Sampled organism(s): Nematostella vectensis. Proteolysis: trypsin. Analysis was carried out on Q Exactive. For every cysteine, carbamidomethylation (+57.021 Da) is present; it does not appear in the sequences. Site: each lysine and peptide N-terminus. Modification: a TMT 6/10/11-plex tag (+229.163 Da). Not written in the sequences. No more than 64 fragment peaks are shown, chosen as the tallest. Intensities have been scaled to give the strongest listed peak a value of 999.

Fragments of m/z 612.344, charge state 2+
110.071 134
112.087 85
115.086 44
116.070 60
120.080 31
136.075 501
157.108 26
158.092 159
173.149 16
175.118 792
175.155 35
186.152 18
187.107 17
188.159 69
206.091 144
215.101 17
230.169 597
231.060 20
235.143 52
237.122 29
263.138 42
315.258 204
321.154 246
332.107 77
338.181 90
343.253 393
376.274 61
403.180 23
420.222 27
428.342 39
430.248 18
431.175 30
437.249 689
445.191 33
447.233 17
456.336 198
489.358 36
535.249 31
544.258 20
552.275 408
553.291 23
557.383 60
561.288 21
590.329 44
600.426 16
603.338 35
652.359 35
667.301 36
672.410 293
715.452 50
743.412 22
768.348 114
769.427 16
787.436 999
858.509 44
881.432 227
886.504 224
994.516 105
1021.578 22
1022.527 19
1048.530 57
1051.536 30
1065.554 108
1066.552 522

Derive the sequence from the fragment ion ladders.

Charge 2+ and m/z 612.344 put the neutral mass of the precursor at 1222.673 Da.

In the y series, reading runs from the C-terminus and begins at water plus a proton (19.018):
y1 175.118: +156.100 = R
y2 338.181: +163.063 = Y
y3 437.249: +99.068 = V
y4 552.275: +115.026 = D
y5 667.301: +115.026 = D
y6 768.348: +101.047 = T
y7 881.432: +113.084 = L/I
How far from the last y ion to MH+? 342.25 = L/I with the terminal +229.16

b series, N-terminal end first, starting from the mass of a proton (1.007):
b1 343.253: +342.246 = L/I with the terminal +229.16
b2 456.336: +113.083 = L/I
b3 557.383: +101.047 = T
b4 672.410: +115.027 = D
b5 787.436: +115.026 = D
b6 886.504: +99.068 = V
Beyond the last b ion, up to the whole peptide (MH+, less water): 319.17 = a gap (could be R + Y, in either order)

LITDDVYR matches; calculated mass 1222.676 Da. The ladders do not distinguish L from I.

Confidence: 99%
Peak annotations:
112.087 immonium R-NH3
136.075 immonium Y
157.108 y1-H2O
158.092 y1-NH3
175.118 y1
187.107 int(DV-CO)
215.101 int(DV)
230.169 tag ion
231.060 int(DD)
235.143 int(VY-CO)
263.138 int(VY)
315.258 a1
321.154 y2-NH3
332.107 int(TDD)
338.181 y2
343.253 b1
420.222 y3-NH3
428.342 a2
431.175 int(TDDV)
437.249 y3
445.191 int(ITDD)
456.336 b2
535.249 y4-NH3
552.275 y4
557.383 b3
603.338 precursor-H2O 2+
667.301 y5
672.410 b4
768.348 y6
769.427 b5-H2O
787.436 b5
858.509 a6
881.432 y7
886.504 b6